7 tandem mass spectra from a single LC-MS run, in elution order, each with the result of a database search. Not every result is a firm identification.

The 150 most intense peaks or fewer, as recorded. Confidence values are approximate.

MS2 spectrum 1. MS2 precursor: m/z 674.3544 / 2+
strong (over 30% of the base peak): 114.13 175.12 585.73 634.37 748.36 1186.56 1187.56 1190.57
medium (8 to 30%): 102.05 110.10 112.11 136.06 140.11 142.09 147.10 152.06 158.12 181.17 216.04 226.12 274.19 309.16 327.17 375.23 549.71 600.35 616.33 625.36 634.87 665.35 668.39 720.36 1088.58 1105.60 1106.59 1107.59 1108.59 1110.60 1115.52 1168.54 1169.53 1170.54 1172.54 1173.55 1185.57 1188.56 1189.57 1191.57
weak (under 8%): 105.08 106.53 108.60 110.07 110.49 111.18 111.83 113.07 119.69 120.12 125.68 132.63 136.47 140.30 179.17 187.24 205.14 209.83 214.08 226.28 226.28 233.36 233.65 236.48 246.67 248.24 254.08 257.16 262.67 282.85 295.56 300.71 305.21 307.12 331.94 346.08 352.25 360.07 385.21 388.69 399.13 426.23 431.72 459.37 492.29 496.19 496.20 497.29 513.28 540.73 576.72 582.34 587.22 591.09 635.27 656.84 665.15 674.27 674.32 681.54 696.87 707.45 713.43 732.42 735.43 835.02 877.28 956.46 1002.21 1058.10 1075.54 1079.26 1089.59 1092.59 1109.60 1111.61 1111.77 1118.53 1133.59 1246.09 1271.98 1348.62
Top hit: [TMTpro]-SY[Phospho]LPQTVR
Assignment confidence: 99%
Other possibilities: nothing close
Error: +1.7 ppm; Cleavages seen: 6 of 7
Identified fragments: 175.12: y1, 748.36: b3, 665.35: precursor-H2O++, 625.36: precursor-H3PO4++, 600.35: y5, 216.04: imm Y(ph), 375.23: y3, 274.19: y2, 720.36: a3, 305.21: whole tag, 956.46: y7, 635.27: b2, 582.34: y5-H2O, 713.43: y6, 257.16: y2-NH3

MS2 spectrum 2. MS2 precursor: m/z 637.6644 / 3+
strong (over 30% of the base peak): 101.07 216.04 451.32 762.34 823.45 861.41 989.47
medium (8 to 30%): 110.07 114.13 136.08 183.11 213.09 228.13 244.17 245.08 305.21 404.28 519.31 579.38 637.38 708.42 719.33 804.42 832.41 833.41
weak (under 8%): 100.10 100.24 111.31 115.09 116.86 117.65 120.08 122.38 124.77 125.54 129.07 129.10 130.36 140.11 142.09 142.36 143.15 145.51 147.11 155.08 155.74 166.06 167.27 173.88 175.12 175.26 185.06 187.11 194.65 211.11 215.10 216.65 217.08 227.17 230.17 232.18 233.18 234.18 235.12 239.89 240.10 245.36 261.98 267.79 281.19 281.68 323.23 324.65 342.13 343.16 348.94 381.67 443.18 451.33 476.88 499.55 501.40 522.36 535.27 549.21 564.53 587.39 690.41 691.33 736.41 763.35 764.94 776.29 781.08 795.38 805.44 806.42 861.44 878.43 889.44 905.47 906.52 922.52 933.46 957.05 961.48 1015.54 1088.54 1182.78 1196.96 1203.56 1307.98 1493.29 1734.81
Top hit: [TMTpro]-VDY[Phospho]VQVDEQK[TMTpro]
Assignment confidence: 99%
Other possibilities: nothing close
Error: +1.6 ppm; Cleavages seen: 9 of 9
Identified fragments: 762.34: b3, 861.41: b4, 216.04: imm Y(ph), 989.47: b5, 451.32: y1, 101.07: imm Q, 823.45: y4, 519.31: b2, 833.41: a4, 136.08: imm Y, 579.38: y2, 708.42: y3, 404.28: b1, 228.13: internal VQ, 245.08: internal DE, 305.21: whole tag, 217.08: internal DE-CO, 281.68: y2-NH3++, 690.41: y3-H2O, 763.35: b3 M+1, 187.11: internal VD-CO, 215.10: internal VD, 1203.56: b7, 961.48: a5, 805.44: y4-H2O, 922.52: y5, 1088.54: b6, 806.42: y4-NH3, 343.16: internal QVD

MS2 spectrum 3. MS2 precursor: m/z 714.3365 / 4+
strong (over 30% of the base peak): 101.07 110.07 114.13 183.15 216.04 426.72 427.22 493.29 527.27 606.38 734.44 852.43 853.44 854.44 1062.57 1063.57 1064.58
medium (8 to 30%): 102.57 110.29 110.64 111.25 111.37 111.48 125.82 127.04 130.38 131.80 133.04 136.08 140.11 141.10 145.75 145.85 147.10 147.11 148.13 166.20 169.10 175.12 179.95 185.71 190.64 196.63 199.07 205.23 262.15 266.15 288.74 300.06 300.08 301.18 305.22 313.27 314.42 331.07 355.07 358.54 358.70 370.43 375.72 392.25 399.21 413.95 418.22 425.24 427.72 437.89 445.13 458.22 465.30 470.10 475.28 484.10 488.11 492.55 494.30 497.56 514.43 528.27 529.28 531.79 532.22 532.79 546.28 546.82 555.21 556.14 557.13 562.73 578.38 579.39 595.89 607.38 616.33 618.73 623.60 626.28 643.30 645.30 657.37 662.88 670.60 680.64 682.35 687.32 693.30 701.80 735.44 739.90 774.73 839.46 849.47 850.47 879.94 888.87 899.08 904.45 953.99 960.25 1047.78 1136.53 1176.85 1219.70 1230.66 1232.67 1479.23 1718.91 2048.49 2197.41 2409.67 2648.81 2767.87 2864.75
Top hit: [TMTpro]-STLQDSDEY[Phospho]SNPAPLPLDQHSR
Assignment confidence: 85%
Other possibilities: [TMTpro]-STLQDSDEYS[Phospho]NPAPLPLDQHSR 5%
Same sequence; the site is what is uncertain.
Error: +0.9 ppm; Cleavages seen: 12 of 21
Identified fragments, taking the likeliest candidate: 1063.57: y9 M+1, 1062.57: y9, 852.43: y7, 493.29: b2, 606.38: b3, 853.44: y7 M+1, 1064.58: y9 M+2, 854.44: y7 M+2, 110.07: imm H, 426.72: y7++, 734.44: b4, 101.07: imm Q, 427.22: y7++ M+1, 527.27: y4, 216.04: imm Y(ph), 849.47: b5, 607.38: b3 M+1, 850.47: b5 M+1, 392.25: b1, 262.15: y2, 494.30: b2 M+1, 531.79: y9++, 427.72: y7++ M+2, 1230.66: y11, 475.28: b2-H2O, 528.27: y4 M+1, 399.21: y3, 735.44: b4 M+1, 175.12: y1, 136.08: imm Y, 465.30: a2, 529.28: y4 M+2, 578.38: a3, 266.15: internal PAP, 488.11: internal DEY[Phospho], 305.22: whole tag, 470.10: internal DEY[Phospho]-H2O

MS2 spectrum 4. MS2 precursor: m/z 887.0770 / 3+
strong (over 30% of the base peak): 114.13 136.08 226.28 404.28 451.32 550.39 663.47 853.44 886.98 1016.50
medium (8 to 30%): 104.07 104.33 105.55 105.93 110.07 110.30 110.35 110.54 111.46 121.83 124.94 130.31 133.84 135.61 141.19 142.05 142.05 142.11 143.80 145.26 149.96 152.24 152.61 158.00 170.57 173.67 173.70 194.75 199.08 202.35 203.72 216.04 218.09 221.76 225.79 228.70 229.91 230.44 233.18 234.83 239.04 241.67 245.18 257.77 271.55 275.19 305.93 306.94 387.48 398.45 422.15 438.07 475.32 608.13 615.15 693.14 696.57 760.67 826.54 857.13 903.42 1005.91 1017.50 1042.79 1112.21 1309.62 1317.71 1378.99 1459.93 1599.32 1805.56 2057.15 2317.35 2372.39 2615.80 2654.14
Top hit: [TMTpro]-VYNDGYDDDNY[Phospho]DYIVK[TMTpro]
Assignment confidence: 80%
Other possibilities: [TMTpro]-VYNDGYDDDNYDY[Phospho]IVK[TMTpro] 5%
Same sequence; the site is what is uncertain.
Identified fragments, taking the likeliest candidate: 550.39: y2, 1016.50: b6, 136.08: imm Y, 451.32: y1, 404.28: b1, 853.44: b5, 663.47: y3, 216.04: imm Y(ph), 826.54: y4, 1017.50: b6 M+1

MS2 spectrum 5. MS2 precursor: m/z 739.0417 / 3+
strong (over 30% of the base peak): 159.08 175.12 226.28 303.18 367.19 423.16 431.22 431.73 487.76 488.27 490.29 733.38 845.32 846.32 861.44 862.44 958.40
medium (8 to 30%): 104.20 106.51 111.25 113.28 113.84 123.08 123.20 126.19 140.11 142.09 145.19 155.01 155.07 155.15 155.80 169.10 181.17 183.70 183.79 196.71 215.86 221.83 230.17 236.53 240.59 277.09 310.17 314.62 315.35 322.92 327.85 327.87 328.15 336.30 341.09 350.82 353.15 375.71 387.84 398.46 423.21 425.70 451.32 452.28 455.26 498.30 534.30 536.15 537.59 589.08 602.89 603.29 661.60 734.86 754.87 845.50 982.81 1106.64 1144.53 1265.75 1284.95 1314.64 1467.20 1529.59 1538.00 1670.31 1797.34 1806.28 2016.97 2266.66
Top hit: [TMTpro]-GQENQLVALIPY[Phospho]SDQR
Assignment confidence: 90%
Other possibilities: nothing close
Error: +1.2 ppm; Cleavages seen: 7 of 15
Identified fragments: 845.32: y6, 303.18: y2, 861.44: b5, 846.32: y6 M+1, 958.40: y7, 490.29: b2, 733.38: b4, 175.12: y1, 862.44: b5 M+1, 423.16: y6++, 455.26: internal NQLV

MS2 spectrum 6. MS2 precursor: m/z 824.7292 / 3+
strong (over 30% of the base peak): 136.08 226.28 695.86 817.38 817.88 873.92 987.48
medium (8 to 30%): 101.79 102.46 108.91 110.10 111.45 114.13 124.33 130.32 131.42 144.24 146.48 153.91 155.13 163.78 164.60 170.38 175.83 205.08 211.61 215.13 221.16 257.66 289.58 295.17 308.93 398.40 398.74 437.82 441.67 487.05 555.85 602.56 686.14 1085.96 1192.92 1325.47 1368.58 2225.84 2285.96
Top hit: [TMTpro]-ARPITSEESDY[Phospho]LINGM[Oxidation]YL
Assignment confidence: 90%
Other possibilities: nothing close
Error: +1.7 ppm; Cleavages seen: 5 of 17
Identified fragments: 817.38: b11++, 695.86: b10++, 817.88: b11++ M+1, 136.08: imm Y, 873.92: b12++, 987.48: b14++, 295.17: y2

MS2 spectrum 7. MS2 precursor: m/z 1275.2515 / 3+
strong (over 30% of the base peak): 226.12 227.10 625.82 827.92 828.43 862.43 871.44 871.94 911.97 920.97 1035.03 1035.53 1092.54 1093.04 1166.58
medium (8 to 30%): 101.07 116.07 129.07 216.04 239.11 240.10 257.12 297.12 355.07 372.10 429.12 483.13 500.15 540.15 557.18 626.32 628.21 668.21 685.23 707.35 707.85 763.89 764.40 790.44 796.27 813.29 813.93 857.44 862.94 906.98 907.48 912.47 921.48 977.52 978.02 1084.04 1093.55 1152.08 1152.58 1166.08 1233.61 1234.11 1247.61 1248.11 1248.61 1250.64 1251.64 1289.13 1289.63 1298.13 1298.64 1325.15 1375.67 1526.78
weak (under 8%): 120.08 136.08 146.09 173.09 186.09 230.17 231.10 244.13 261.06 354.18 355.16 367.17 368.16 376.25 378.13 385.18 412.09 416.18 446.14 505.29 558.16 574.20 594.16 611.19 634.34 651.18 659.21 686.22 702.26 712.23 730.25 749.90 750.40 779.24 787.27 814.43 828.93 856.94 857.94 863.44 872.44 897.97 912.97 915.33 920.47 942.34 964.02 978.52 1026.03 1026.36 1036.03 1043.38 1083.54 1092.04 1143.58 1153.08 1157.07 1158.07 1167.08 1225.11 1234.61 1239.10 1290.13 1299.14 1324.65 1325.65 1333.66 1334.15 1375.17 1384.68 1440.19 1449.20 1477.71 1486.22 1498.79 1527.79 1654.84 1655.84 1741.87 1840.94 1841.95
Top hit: [TMTpro]-AEERPTFDYLQSVLDDFYTATEGQY[Phospho]QQQP
Assignment confidence: 95%
Other possibilities: nothing close
Error: +1.7 ppm; Cleavages seen: 19 of 28
Identified fragments: 1092.54: b16++, 1093.04: b16++ M+1, 871.44: b12++, 827.92: b11++, 1166.58: b17++ M+1, 625.82: b8++, 871.94: b12++ M+1, 828.43: b11++ M+1, 920.97: b13++, 862.43: b12-H2O++, 911.97: b13-H2O++, 1035.03: b15++, 227.10: y2-NH3, 226.12: y2-H2O, 1035.53: b15++ M+1, 912.47: b13-H2O++ M+1, 1166.08: b17++, 1248.11: b18++ M+1, 116.07: y1, 1250.64: b8, 921.48: b13++ M+1, 763.89: b10++, 707.35: b9++, 1289.63: b19-NH3++, 977.52: b14++, 372.10: internal QY[Phospho], 626.32: b8++ M+1, 1093.55: b16++ M+2, 978.02: b14++ M+1, 862.94: b12-H2O++ M+1, 257.12: internal QQ, 1247.61: b18++, 557.18: internal GQY[Phospho]Q, 429.12: internal GQY[Phospho], 101.07: imm Q, 1298.64: b19++ M+1, 1233.61: b8-NH3, 500.15: internal QY[Phospho]Q, 216.04: imm Y(ph), 764.40: b10++ M+1, 1526.78: b10, 1298.13: b19++, 707.85: b9++ M+1, 790.44: b4, 1289.13: b19-H2O++, 1248.61: b18++ M+2, 1325.15: b20-NH3++, 1084.04: b16-NH3++, 628.21: internal QY[Phospho]QQ, 1375.67: b21-NH3++, 1251.64: b8 M+1, 186.09: internal GQ, 872.44: b12++ M+2, 376.25: b1, 1167.08: b17++ M+2, 505.29: b2, 136.08: imm Y, 828.93: b11++ M+2, 355.16: y3-NH3, 1036.03: b15++ M+2, 1654.84: b11, 354.18: y3-H2O, 1655.84: b11 M+1, 1290.13: b19-NH3++ M+1, 1324.65: b20-H2O++, 1334.15: b20++ M+1, 558.16: internal EGQY[Phospho], 120.08: imm F, 1239.10: b18-NH3++, 1234.61: b8-NH3 M+1, 244.13: y2, 231.10: internal TE, 416.18: internal TEGQ, 1841.95: b13 M+1, 912.97: b13-H2O++ M+2, 1083.54: b16-H2O++, 1333.66: b20++, 1375.17: b21-H2O++, 1527.79: b10 M+1, 863.44: b12-H2O++ M+2, 1498.79: a10, 1840.94: b13, 1325.65: b20-NH3++ M+1, 385.18: internal QQQ, 1299.14: b19++ M+2, 173.09: internal TA, 978.52: b14++ M+2, 1741.87: b12, 1026.03: b15-H2O++, 634.34: b3, 378.13: internal DDF, 1157.07: b17-H2O++

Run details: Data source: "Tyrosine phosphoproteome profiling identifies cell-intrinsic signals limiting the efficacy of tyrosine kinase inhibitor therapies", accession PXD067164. Organism(s): Homo sapiens. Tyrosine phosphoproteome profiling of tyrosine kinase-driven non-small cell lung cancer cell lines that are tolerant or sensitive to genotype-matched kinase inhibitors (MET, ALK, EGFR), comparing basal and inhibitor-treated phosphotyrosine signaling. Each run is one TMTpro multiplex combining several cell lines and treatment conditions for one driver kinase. Recorded for this sample: material: cultured cancer cells; medium: RPMI-1640 with 10% FBS; extract: phosphotyrosine peptide immunoprecipitation then Fe-NTA enrichment. Protein digestion was performed with trypsin. MS2 spectra: HCD, acquired on Orbitrap Exploris 480.